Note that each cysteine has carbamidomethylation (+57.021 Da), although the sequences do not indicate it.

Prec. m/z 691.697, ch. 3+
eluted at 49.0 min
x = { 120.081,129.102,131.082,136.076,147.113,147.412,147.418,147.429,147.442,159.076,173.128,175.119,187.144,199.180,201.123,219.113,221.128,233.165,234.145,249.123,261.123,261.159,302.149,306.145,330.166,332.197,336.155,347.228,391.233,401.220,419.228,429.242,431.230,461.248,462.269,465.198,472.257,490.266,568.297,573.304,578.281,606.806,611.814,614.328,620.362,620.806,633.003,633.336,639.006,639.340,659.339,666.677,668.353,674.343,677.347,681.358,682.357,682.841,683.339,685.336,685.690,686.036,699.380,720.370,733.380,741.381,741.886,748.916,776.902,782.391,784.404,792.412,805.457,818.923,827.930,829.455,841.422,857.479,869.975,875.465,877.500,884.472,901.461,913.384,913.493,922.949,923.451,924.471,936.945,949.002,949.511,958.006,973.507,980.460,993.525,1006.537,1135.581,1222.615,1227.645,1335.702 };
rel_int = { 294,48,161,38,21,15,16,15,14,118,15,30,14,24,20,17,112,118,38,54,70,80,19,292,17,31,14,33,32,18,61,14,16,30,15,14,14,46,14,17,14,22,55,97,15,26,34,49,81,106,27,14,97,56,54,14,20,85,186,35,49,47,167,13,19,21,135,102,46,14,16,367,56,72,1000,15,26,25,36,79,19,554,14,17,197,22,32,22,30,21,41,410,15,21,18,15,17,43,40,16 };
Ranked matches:
#1 SAFLATFLSEEKESSVLSK, probability 99%
Mods: none
Calculated monoisotopic mass: 2072.0678 Da
Explained intensity: 71%
Residues the ladder does not order: K12-E13, S14-V16
Marked peaks: immonium F (120.081); y1-H2O (129.102); a2 (131.082); y1 (147.113); b2 (159.076); internal LS-CO (173.128); internal LS (201.123); internal AF (219.113); internal TF-CO (221.128); internal FL-CO (233.165); y2 (234.145); internal TF (249.123); internal FL (261.159); b3 (306.145); internal LSE (330.166); internal AFL (332.197); y3 (347.228); a4 (391.233); b4-H2O (401.220); b4 (419.228); a5 (462.269); b5-H2O (472.257); b5 (490.266); y10^2+ (568.297); b6-H2O (573.304); y11^2+ (611.814); y6 (620.362); y17^3+ (639.006); y17^3+ isotope (639.340); y12^2+ (668.353); precursor-H2O^3+ (685.690); b7-H2O (720.370); y13-NH3^2+ (733.380); y13^2+ (741.886); y14^2+ (792.412); y15-H2O^2+ (818.923); y15^2+ (827.930); y16-H2O^2+ (875.465); y8 (877.500); y16^2+ (884.472); y17-H2O^2+ (949.002); y17-H2O^2+ isotope (949.511); y17^2+ (958.006); y18^2+ (993.525); y9 (1006.537); y10 (1135.581); y11 (1222.615); y12 (1335.702)

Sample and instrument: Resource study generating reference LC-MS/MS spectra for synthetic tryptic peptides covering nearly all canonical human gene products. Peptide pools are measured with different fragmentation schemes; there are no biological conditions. The sample: run type: standard. Fragmentation was carried out by HCD. Source: synthetic peptides.